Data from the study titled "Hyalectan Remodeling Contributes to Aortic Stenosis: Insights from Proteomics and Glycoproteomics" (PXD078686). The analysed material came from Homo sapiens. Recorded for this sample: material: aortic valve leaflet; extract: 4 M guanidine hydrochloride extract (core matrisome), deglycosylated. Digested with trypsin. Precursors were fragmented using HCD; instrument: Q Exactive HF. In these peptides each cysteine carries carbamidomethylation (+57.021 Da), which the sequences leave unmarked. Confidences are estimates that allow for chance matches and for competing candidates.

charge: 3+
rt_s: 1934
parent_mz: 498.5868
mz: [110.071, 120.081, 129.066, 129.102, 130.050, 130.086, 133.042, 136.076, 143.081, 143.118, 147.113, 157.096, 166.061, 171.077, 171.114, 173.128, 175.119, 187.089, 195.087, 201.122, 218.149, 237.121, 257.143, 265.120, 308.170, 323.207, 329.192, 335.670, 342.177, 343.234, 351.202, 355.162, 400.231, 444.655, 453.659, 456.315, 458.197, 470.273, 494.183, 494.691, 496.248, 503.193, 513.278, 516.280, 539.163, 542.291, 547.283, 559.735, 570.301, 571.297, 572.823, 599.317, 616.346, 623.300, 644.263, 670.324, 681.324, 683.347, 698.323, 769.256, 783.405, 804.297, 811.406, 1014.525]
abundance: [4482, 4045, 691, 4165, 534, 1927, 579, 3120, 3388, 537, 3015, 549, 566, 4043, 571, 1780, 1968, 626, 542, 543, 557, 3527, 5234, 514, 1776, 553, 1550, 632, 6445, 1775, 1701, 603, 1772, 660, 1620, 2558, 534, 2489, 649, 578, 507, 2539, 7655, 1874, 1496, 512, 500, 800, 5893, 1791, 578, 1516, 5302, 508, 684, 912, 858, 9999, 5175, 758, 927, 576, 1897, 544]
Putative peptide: QGGPLMVIVEYCK
Confidence: probable
Mods: only the fixed ones | Theoretical neutral mass: 1492.7418 Da | Error: -2.2 ppm | Cleavages seen: 3 of 12 | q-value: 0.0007 | Protein: Vascular endothelial growth factor receptor 1 (FLT1, P17948) | Organism: Homo sapiens | Residues whose order the peaks leave open: Q1-V7, V9-C12
Fragment ions: 129.10 y1-H2O | 130.09 y1-NH3 | 133.04 imm C(cam) | 136.08 imm Y | 147.11 y1 | 683.35 b7 | 698.32 y5 | 811.41 y6